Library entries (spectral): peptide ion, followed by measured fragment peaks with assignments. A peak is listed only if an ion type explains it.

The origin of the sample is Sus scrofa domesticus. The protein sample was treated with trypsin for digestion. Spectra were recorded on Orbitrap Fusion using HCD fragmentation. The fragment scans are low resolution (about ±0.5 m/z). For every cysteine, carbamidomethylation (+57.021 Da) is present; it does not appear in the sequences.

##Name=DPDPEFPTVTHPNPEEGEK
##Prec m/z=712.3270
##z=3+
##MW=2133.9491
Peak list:
1) 129.09|29 "y(1)-H2O"
2) 147.07|26 "y(1)"
3) 167.04|15 "y(3)^2"
4) 185.05|87 "a(2)"
5) 213.07|100 "b(2)"
6) 310.15|31 "b(3)-H2O"
7) 328.10|65 "b(3)"
8) 333.17|19 "y(3)"
9) 462.23|14 "y(4)"
10) 554.31|22 "b(5)"
11) 688.34|41 "y(6)"
12) 689.42|14 "y(6)+i"
13) 718.02|90 "y(13)^2"
14) 791.58|54 "y(14)^2"
15) 802.51|18 "y(7)"
16) 881.47|14 "b(8)-H2O or y(8)-H2O"
17) 899.41|100 "y(8) or b(8)"
18) 904.63|46 "y(16)^2"
19) 1036.48|28 "y(9)"
20) 1137.52|24 "y(10)"
21) 1434.72|25 "y(13)"
22) 1435.68|21 "y(13)+i"
$$$$
Confidence: confident

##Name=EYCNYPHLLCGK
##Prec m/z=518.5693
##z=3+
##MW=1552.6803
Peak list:
1) 129.07|44 "y(1)-H2O"
2) 136.04|100 "imm. Y"
3) 147.13|20 "y(1)"
4) 204.22|22 "y(2)"
5) 265.11|29 "a(2)"
6) 364.20|65 "y(3)"
7) 412.81|42 "y(7)^2"
8) 477.27|33 "y(4)"
9) 590.35|23 "y(5)"
10) 727.44|21 "y(6)"
11) 824.44|43 "y(7)"
12) 825.47|24 "y(7)+i"
$$$$
Confidence: confident

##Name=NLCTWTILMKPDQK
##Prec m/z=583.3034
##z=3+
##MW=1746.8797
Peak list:
1) 147.13|25 "y(1)"
2) 159.13|26 "imm. W"
3) 200.17|100 "a(2)"
4) 228.24|18 "b(2)"
5) 275.26|31 "y(2)"
6) 390.31|16 "y(3)"
7) 487.40|89 "y(4)"
8) 488.34|25 "y(4)+i"
9) 615.56|36 "y(5)"
10) 746.64|31 "y(6)"
11) 859.73|58 "y(7)"
12) 860.76|20 "y(7)+i"
13) 972.87|25 "y(8)"
14) 1073.92|23 "y(9)"
$$$$
Confidence: confident

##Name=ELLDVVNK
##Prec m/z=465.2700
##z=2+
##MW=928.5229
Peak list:
1) 129.11|42 "y(1)-H2O"
2) 147.07|20 "y(1)"
3) 215.08|100 "a(2)"
4) 225.05|14 "b(2)-H2O"
5) 226.09|20 "b(2)-NH3"
6) 243.05|19 "b(2)"
7) 244.07|23 "y(2)-NH3"
8) 261.11|78 "y(2)"
9) 328.09|19 "a(3)"
10) 338.19|8 "b(3)-H2O"
11) 342.13|4 "y(3)-H2O"
12) 343.16|7 "y(3)-NH3"
13) 360.19|40 "y(3)"
14) 361.16|5 "y(3)+i"
15) 453.28|10 "b(4)-H2O"
16) 459.27|31 "y(4)"
17) 460.30|6 "y(4)+i"
18) 574.34|48 "y(5)"
19) 575.28|10 "y(5)+i"
20) 687.40|24 "y(6)"
21) 688.36|6 "y(6)+i"
$$$$
Confidence: confident

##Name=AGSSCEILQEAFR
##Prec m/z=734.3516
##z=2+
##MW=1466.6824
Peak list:
1) 175.17|15 "y(1)"
2) 198.15|9 "b(3)-H2O"
3) 216.14|9 "b(3)"
4) 322.33|16 "y(2)"
5) 393.38|30 "y(3)"
6) 445.25|6 "b(5)-H2O"
7) 522.45|38 "y(4)"
8) 523.47|11 "y(4)+i"
9) 592.35|8 "b(6)"
10) 632.68|7 "y(5)-H2O"
11) 633.57|10 "y(5)-NH3"
12) 650.53|58 "y(5)"
13) 651.51|27 "y(5)+i"
14) 746.59|7 "y(6)-NH3"
15) 763.62|100 "y(6)"
16) 764.63|45 "y(6)+i"
17) 859.75|7 "y(7)-NH3"
18) 876.71|76 "y(7)"
19) 877.69|25 "y(7)+i"
20) 1005.85|50 "y(8)"
21) 1006.90|28 "y(8)+i"
22) 1165.85|35 "y(9)"
23) 1166.89|18 "y(9)+i"
24) 1252.97|10 "y(10)"
25) 1254.01|8 "y(10)+i"
$$$$
Confidence: confident

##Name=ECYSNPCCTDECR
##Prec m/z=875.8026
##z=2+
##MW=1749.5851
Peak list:
1) 136.03|49 "imm. Y"
2) 175.17|9 "y(1)"
3) 272.04|32 "b(2)-H2O"
4) 290.05|32 "b(2)"
5) 335.17|15 "y(2)"
6) 435.13|9 "b(3)-H2O"
7) 453.14|5 "b(3)"
8) 464.20|12 "y(3)"
9) 522.22|8 "b(4)-H2O"
10) 549.46|19 "y(8)^2"
11) 579.23|7 "y(4)"
12) 680.28|11 "y(5)"
13) 840.34|17 "y(6)"
14) 1000.32|13 "y(7)"
15) 1001.47|5 "y(7)+i"
16) 1079.41|5 "y(8)-H2O"
17) 1080.30|5 "y(8)-NH3"
18) 1097.41|100 "y(8)"
19) 1098.39|54 "y(8)+i"
20) 1211.37|15 "y(9)"
21) 1212.24|6 "y(9)+i"
22) 1298.42|12 "y(10)"
23) 1299.45|10 "y(10)+i"
24) 1461.57|6 "y(11)"
$$$$
Confidence: confident